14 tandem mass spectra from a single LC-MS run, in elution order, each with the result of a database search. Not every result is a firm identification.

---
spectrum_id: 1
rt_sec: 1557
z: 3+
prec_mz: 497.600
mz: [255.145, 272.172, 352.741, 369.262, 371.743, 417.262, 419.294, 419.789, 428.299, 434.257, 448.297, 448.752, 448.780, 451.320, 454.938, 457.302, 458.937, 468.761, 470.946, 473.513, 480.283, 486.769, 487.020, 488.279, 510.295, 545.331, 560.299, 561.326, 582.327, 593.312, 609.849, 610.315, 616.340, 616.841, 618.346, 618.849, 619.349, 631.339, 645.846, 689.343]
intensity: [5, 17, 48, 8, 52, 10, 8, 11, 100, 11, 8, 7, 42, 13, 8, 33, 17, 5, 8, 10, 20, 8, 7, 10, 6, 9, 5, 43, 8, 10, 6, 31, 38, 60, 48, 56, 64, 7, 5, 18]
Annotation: y2 +PR = 272.17, y3^2+ +K[TMTpro] = 352.74, y4^2+ +E = 417.26, b1 +[TMTpro]-E = 434.26, b5^2+ = 610.32, y2-NH3 = 255.15, y6-H3PO4^2+ = 480.28, b3-H3PO4 = 560.30, b4-H3PO4 = 689.34, b5-H3PO4^2+ = 561.33, b6-H3PO4^2+ = 609.85
Match: [TMTpro]-EGS[Phospho]EK[TMTpro]PR
Match probability: 0.99
Modifications: a TMTpro tag on the N-terminus, phosphorylation on S3 and a TMTpro tag on K5
Explained intensity: 24%
Backbone bonds with an ion: 4 of 6

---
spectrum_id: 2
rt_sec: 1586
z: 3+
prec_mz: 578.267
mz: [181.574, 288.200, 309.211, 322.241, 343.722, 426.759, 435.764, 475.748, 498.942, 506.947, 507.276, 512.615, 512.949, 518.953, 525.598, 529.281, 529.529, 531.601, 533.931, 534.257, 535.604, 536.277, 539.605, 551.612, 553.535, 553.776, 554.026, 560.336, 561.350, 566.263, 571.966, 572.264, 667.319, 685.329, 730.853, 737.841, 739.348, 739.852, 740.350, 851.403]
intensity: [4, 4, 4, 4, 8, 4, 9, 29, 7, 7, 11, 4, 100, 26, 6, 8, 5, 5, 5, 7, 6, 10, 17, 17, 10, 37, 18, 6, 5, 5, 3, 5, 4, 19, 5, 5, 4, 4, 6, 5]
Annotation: y5 = 685.33, b2^2+ +[TMTpro]-RR = 309.21, y5-H2O = 667.32, y7-H3PO4 = 851.40, b3-H3PO4^2+ = 343.72, b5-H3PO4^2+ = 475.75, b9-H3PO4^2+ = 730.85, precursor-H2O^3+ = 572.26
Match: [TMTpro]-RRS[Phospho]PS[Phospho]PYYSR
Match probability: 0.90
Modifications: a TMTpro tag on the N-terminus, phosphorylation on S3 and phosphorylation on S5
Explained intensity: 18%
Backbone bonds with an ion: 2 of 9

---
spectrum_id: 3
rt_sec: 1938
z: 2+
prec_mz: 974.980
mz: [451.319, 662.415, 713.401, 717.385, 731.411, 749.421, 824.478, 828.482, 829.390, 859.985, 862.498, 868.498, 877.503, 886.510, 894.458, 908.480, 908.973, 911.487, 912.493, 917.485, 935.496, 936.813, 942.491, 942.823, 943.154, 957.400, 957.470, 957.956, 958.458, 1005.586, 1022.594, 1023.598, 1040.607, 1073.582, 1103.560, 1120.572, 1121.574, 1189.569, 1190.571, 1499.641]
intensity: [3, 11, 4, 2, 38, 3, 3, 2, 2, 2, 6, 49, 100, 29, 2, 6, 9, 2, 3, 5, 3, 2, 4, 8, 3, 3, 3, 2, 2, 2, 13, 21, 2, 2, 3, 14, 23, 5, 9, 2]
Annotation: y1 +K[TMTpro] = 451.32, y3 +PN = 662.42, y7 = 1120.57, b4 = 829.39, y5-H3PO4 = 828.48, y7-H3PO4 = 1022.59, y7-NH3 = 1103.56, b4-H3PO4 = 731.41, b8-H3PO4 = 1189.57
Match: [TMTpro]-RNSS[Phospho]PPPS[Phospho]PNK[TMTpro]
Match probability: 0.85
Modifications: a TMTpro tag on the N-terminus, phosphorylation on S4, phosphorylation on S8 and a TMTpro tag on K11
Explained intensity: 22%
Backbone bonds with an ion: 3 of 10

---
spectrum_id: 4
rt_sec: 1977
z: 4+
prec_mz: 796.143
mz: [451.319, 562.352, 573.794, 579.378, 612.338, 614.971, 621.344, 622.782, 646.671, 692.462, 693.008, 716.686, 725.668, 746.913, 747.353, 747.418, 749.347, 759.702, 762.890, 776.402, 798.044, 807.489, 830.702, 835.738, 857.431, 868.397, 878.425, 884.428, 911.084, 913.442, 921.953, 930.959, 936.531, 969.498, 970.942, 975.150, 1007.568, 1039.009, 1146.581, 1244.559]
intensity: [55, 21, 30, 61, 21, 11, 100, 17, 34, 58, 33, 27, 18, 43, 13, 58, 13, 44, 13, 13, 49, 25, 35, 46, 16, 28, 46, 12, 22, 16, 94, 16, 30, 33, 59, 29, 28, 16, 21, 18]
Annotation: y1 +K[TMTpro] = 451.32, y2 +Q = 579.38, y3 +L = 692.46, y4 +D = 807.49, y5 +E = 936.53, y6 +A = 1007.57, y8^2+ +PH = 621.34, y14^2+ = 969.50, y14^3+ = 646.67, b8 = 1244.56, b8^2+ = 622.78, b14^2+ = 970.94, b16^3+ +PH = 725.67, b17^3+ +A = 749.35, b19^3+ +ED = 830.70, b20^3+ +L = 868.40, b21^3+ +Q = 911.08, y8-H2O^2+ = 612.34, b8-H3PO4 = 1146.58, b8-H3PO4^2+ = 573.79, b13-H3PO4^2+ = 857.43, b14-H3PO4^2+ = 921.95, b16-H3PO4^2+ = 1039.01
Match: [TMTpro]-RTQSS[Phospho]GQDGRPQEEPHAEDLQK[TMTpro]
Match probability: 0.60
Competing matches: [TMTpro]-RT[Phospho]QSSGQDGRPQEEPHAEDLQK[TMTpro], probability 0.25
Too few site-determining ions to place the modification firmly.

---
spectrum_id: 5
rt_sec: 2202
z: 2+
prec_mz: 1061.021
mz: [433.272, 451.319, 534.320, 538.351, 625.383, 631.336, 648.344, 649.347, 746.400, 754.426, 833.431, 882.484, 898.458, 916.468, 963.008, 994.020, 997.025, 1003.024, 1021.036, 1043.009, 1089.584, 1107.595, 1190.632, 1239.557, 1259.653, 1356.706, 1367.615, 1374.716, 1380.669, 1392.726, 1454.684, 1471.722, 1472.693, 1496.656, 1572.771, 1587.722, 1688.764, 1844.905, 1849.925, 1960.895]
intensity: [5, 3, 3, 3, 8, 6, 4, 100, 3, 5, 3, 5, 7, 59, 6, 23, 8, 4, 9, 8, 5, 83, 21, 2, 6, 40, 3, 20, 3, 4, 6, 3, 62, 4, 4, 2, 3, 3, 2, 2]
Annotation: y1 +K[TMTpro] = 451.32, y2 +S = 538.35, y3 +S = 625.38, y4 +E = 754.43, y5 +Q = 882.48, y7 +PQ = 1107.60, y10 +PST[Phospho] = 1472.69, y11 +D = 1587.72, y12 +T = 1688.76, b1 +[TMTpro]-Q = 433.27, b2 +T = 534.32, b3 +D = 649.35, b4 +P = 746.40, b5 +S = 833.43, b8 +T[Phospho]PQ = 1239.56, b9 +Q = 1367.62, b10 +E = 1496.66, y7-H2O = 1089.58, y8-H3PO4 = 1190.63, y10-H3PO4 = 1374.72, y10-H2O = 1454.68, b3-H2O = 631.34, b6-H3PO4 = 916.47
Match: [TMTpro]-QTDPST[Phospho]PQQESSK[TMTpro]
Match probability: 0.99
Modifications: a TMTpro tag on the N-terminus, phosphorylation on T6 and a TMTpro tag on K13
Explained intensity: 75%
Backbone bonds with an ion: 11 of 12

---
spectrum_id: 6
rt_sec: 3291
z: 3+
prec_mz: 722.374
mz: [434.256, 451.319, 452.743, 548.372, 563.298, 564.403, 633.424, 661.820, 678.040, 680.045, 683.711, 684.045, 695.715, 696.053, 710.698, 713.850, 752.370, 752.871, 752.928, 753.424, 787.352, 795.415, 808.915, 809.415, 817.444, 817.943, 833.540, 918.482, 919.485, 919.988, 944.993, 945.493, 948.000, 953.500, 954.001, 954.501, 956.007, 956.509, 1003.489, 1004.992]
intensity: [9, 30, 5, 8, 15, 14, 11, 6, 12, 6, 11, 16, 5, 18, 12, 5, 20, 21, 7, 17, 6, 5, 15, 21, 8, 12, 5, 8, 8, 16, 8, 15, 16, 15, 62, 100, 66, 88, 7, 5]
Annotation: y1 +K[TMTpro] = 451.32, y2 +I = 564.40, b1 +[TMTpro]-E = 434.26, b2 +E = 563.30, b6^2+ = 452.74, y3-H3PO4 = 633.42, y5-H3PO4 = 833.54, y13-H3PO4^2+ = 752.93, y14-H3PO4^2+ = 817.44, b13-H3PO4^2+ = 752.37, b14-H3PO4^2+ = 808.92, b13-H3PO4^2+ isotope = 752.87, b14-H3PO4^2+ isotope = 809.42, y14-H3PO4^2+ isotope = 817.94
Match: [TMTpro]-EEAGGREGGSSLS[Phospho]IK[TMTpro]
Match probability: 0.90
Competing matches: [TMTpro]-EEAGGREGGSS[Phospho]LSIK[TMTpro], probability 0.05
Too few site-determining ions to place the modification firmly.
Modifications: a TMTpro tag on the N-terminus, phosphorylation on S13 and a TMTpro tag on K15
Explained intensity: 26%
Backbone bonds with an ion: 5 of 14

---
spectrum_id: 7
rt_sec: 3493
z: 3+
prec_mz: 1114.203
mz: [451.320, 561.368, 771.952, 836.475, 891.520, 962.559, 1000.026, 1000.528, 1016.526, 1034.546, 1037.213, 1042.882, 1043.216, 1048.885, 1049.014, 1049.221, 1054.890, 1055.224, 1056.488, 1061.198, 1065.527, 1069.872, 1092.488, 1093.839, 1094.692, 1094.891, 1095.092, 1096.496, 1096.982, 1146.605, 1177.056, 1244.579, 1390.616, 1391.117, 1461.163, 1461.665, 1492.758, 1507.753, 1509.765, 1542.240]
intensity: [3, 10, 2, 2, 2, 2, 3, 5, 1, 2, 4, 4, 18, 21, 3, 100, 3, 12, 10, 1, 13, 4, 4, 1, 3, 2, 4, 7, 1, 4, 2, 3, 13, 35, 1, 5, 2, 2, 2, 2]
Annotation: y1 +K[TMTpro] = 451.32, y9^2+ = 771.95, y10^2+ +E = 836.48, y13^2+ +S[Phospho]EE = 1049.01, b5 = 891.52, b6 +A = 962.56, b8 +S[Phospho]D = 1244.58, y13-H3PO4^2+ = 1000.03, b8-H3PO4 = 1146.61, y13-H3PO4^2+ isotope = 1000.53
Match: [TMTpro]-RETTVAS[Phospho]DS[Phospho]EEEAGK[TMTpro]EESSVK[TMTpro]
Match probability: 0.75
Competing matches: [TMTpro]-RETTVAS[Phospho]DSEEEAGK[TMTpro]EES[Phospho]SVK[TMTpro], probability 0.05; [TMTpro]-RETTVAS[Phospho]DSEEEAGK[TMTpro]EESS[Phospho]VK[TMTpro], probability 0.05
Too few site-determining ions to place the modification firmly.

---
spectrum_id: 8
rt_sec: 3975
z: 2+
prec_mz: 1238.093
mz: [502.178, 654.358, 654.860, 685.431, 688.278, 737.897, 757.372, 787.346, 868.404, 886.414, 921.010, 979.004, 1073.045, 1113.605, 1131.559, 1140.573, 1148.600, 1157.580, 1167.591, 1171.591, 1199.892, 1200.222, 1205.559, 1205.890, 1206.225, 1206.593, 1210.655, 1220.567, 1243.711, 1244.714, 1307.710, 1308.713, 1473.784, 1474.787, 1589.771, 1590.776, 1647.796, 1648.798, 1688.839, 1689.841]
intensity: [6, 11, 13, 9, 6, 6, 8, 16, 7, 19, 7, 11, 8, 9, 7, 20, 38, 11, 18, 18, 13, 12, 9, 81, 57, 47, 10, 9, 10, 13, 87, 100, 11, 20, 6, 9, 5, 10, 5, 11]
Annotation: y3 +PHK[TMTpro] = 685.43, y7 = 1113.61, y8 +P = 1210.66, y9 +P = 1307.71, y11 +TT[Phospho] = 1589.77, y12 +V = 1688.84, b7 = 688.28, b8 +V = 787.35, b9 +V = 886.41, y9-CH4SO = 1243.71, b5-H2O = 502.18, b9-H2O = 868.40, y9-CH4SO isotope = 1244.71, y9 isotope = 1308.71, y11 isotope = 1590.78
Match: [Acetyl]-SSDTSPAVVTT[Phospho]PPPPSM[Oxidation]PHK[TMTpro]
Match probability: 0.85
Modifications: acetylation on the N-terminus, phosphorylation on T11, oxidation on M17 and a TMTpro tag on K20
Explained intensity: 40%
Backbone bonds with an ion: 7 of 19

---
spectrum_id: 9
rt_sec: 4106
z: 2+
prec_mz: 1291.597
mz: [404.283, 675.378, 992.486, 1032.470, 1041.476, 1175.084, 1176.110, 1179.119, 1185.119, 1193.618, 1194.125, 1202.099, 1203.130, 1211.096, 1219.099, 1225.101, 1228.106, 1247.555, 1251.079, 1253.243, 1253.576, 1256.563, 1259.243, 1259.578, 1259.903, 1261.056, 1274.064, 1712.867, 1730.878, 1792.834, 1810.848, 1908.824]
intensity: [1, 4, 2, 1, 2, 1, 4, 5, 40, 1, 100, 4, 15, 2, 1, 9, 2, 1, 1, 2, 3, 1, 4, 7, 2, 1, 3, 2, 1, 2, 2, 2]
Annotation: y7 = 675.38, b1 +[TMTpro]-V = 404.28
Match: [TMTpro]-VPANVTRQNS[Phospho]SSS[Phospho]DSGGSIVR
Match probability: 0.05
Competing matches: [TMTpro]-VPANVTRQNS[Phospho]S[Phospho]SSDSGGSIVR, probability 0.05; [TMTpro]-VPANVTRQNS[Phospho]SS[Phospho]SDSGGSIVR, probability 0.05; [TMTpro]-VPANVTRQNSS[Phospho]SS[Phospho]DSGGSIVR, probability 0.05
Too few site-determining ions to place the modification firmly.

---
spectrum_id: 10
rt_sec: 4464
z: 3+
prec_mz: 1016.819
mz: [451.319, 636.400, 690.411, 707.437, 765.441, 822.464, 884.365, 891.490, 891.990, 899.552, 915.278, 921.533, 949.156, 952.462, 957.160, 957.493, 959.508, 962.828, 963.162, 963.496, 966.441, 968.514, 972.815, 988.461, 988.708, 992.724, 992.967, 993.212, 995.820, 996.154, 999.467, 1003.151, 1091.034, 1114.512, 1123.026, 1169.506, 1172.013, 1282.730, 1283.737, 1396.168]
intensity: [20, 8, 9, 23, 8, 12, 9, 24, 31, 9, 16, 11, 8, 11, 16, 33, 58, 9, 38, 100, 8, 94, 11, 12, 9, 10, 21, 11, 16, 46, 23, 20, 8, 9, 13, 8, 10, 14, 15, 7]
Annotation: y1 +K[TMTpro] = 451.32, y3 +QQ = 707.44, y4 +D = 822.46, y5 +V = 921.53, y8 +YVV = 1282.73, y12^2+ = 891.49, y3-NH3 = 690.41, b10-H3PO4 = 1169.51, y12^2+ isotope = 891.99, y8 isotope = 1283.74
Match: [TMTpro]-SSGS[Phospho]GSSM[Oxidation]ADERVDYVVVDQQK[TMTpro]
Match probability: 0.20
Competing matches: [TMTpro]-SSGSGS[Phospho]SM[Oxidation]ADERVDYVVVDQQK[TMTpro], probability 0.20; [TMTpro]-SS[Phospho]GSGSSM[Oxidation]ADERVDYVVVDQQK[TMTpro], probability 0.20; [TMTpro]-SSGSGSS[Phospho]M[Oxidation]ADERVDYVVVDQQK[TMTpro], probability 0.15
Too few site-determining ions to place the modification firmly.

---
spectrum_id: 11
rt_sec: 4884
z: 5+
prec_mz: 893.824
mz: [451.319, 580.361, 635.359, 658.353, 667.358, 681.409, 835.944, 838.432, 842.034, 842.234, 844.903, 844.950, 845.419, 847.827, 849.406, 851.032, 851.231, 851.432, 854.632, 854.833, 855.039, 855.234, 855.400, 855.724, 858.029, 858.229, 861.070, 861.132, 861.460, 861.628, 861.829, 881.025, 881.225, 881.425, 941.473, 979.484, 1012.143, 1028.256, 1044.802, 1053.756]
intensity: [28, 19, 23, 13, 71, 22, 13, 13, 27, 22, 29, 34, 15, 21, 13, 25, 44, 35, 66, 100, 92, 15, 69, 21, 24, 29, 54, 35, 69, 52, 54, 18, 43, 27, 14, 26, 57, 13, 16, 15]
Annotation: y1 +K[TMTpro] = 451.32, y2 +E = 580.36, y3 +T = 681.41, y9^2+ = 667.36, b21^3+ = 1044.80, y9-CH4SO^2+ = 635.36, y9-H2O^2+ = 658.35, precursor-CH4SO^5+ = 881.03, precursor-CH4SO^5+ isotope = 881.23, precursor-CH4SO^5+ 2nd isotope = 881.43
Match: [TMTpro]-ALS[Phospho]EEK[TMTpro]EEESGEEALPYRNS[Phospho]DPM[Oxidation]IGTHTEK[TMTpro]
Match probability: 0.15
Competing matches: [TMTpro]-ALS[Phospho]EEK[TMTpro]EEES[Phospho]GEEALPYRNSDPM[Oxidation]IGTHTEK[TMTpro], probability 0.15; [TMTpro]-ALSEEK[TMTpro]EEES[Phospho]GEEALPYRNS[Phospho]DPM[Oxidation]IGTHTEK[TMTpro], probability 0.05; [TMTpro]-ALS[Phospho]EEK[TMTpro]EEESGEEALPYRNSDPM[Oxidation]IGT[Phospho]HTEK[TMTpro], probability 0.05
Too few site-determining ions to place the modification firmly.

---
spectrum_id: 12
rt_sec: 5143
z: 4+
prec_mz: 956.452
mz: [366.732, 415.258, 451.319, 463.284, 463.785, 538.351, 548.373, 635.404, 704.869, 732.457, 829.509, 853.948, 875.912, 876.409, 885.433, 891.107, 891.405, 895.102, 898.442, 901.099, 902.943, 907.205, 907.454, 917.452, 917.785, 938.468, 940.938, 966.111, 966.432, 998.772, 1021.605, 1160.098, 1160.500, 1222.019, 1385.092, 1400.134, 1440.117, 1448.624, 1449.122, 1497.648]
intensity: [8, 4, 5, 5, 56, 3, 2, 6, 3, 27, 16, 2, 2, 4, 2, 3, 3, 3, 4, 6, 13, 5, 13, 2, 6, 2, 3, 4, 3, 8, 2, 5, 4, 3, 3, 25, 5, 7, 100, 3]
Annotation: y1 +K[TMTpro] = 451.32, y2 +S = 538.35, y3 +P = 635.40, y4 +P = 732.46, y4^2+ = 366.73, y5 +P = 829.51, y5^2+ = 415.26, y6^2+ +P = 463.79, b9^2+ = 704.87, b17^2+ = 1222.02, b21^2+ = 1385.09, b22^2+ +Q = 1449.12, b23^2+ +P = 1497.65, b23^3+ = 998.77, b22-H3PO4^2+ = 1400.13, b22-H2O^2+ = 1440.12
Match: [TMTpro]-M[Oxidation]GRFPVREDLS[Phospho]DVT[Phospho]DEDTGPAQPPPPSK[TMTpro]
Match probability: 0.60
Competing matches: [TMTpro]-M[Oxidation]GRFPVREDLS[Phospho]DVTDEDT[Phospho]GPAQPPPPSK[TMTpro], probability 0.20; [TMTpro]-M[Oxidation]GRFPVREDLSDVT[Phospho]DEDT[Phospho]GPAQPPPPSK[TMTpro], probability 0.10
Too few site-determining ions to place the modification firmly.

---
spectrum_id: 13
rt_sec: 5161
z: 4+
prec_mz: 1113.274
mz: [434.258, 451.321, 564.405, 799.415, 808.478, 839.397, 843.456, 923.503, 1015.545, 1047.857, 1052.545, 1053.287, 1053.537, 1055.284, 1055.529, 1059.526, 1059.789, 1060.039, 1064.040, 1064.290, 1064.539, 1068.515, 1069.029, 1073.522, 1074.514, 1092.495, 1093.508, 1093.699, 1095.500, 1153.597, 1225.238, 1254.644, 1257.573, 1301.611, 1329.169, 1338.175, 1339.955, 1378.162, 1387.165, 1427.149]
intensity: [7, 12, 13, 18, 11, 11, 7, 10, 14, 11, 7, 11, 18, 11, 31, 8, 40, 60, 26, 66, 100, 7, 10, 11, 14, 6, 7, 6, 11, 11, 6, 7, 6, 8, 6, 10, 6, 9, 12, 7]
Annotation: y1 +K[TMTpro] = 451.32, y2 +L = 564.41, y4 +ED = 808.48, y5 +D = 923.50, y6 +E = 1052.55, y7 +T = 1153.60, y8 +T = 1254.64, y19^2+ = 1387.17, b1 +[TMTpro]-E = 434.26, b12^2+ = 839.40, y19-H3PO4^2+ = 1338.18, y19-H2O^2+ = 1378.16, b5-H3PO4 = 843.46
Match: [TMTpro]-EPQT[Phospho]TVVHNATDGIK[TMTpro]GSTES[Phospho]C[Carbamidomethyl]NTTTEDEDLK[TMTpro]
Match probability: 0.15
Competing matches: [TMTpro]-EPQT[Phospho]TVVHNATDGIK[TMTpro]GS[Phospho]TESC[Carbamidomethyl]NTTTEDEDLK[TMTpro], probability 0.15; [TMTpro]-EPQTT[Phospho]VVHNATDGIK[TMTpro]GSTES[Phospho]C[Carbamidomethyl]NTTTEDEDLK[TMTpro], probability 0.10; [TMTpro]-EPQTT[Phospho]VVHNATDGIK[TMTpro]GS[Phospho]TESC[Carbamidomethyl]NTTTEDEDLK[TMTpro], probability 0.10
Too few site-determining ions to place the modification firmly.

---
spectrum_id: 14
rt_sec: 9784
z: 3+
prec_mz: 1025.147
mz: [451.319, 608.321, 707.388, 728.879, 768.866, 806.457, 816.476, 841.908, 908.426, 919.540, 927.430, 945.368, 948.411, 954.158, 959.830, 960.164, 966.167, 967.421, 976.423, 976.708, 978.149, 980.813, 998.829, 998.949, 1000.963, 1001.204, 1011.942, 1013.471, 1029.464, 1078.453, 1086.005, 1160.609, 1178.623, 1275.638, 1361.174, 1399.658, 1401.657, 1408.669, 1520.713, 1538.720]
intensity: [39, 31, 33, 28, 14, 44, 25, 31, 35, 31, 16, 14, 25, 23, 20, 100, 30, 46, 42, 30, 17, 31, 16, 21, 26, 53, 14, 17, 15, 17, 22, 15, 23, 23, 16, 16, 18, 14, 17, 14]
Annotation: y1 +K[TMTpro] = 451.32, y4 +YTT = 816.48, y8^2+ = 728.88, y11^2+ +DED = 908.43, b3 +[TMTpro]-SSE = 608.32, b4 +V = 707.39, b5 +V = 806.46, b6 +L = 919.54, y10-H2O^2+ = 841.91, b9-H3PO4 = 1160.61, b10-H3PO4 = 1275.64
Match: [TMTpro]-SSEVVLS[Phospho]GDDEDY[Phospho]QRIYTTK[TMTpro]
Match probability: 0.40
Competing matches: [TMTpro]-SSEVVLSGDDEDYQRIY[Phospho]TT[Phospho]K[TMTpro], probability 0.10; [TMTpro]-SSEVVLSGDDEDY[Phospho]QRIYTT[Phospho]K[TMTpro], probability 0.10; [TMTpro]-SSEVVLSGDDEDYQRIYT[Phospho]T[Phospho]K[TMTpro], probability 0.05
Too few site-determining ions to place the modification firmly.

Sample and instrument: Origin (species): Mus musculus. Sample conditions: material: bone marrow-derived macrophages. Cleavage enzyme: trypsin. The spectra come from Orbitrap Eclipse, and fragmentation was by CID.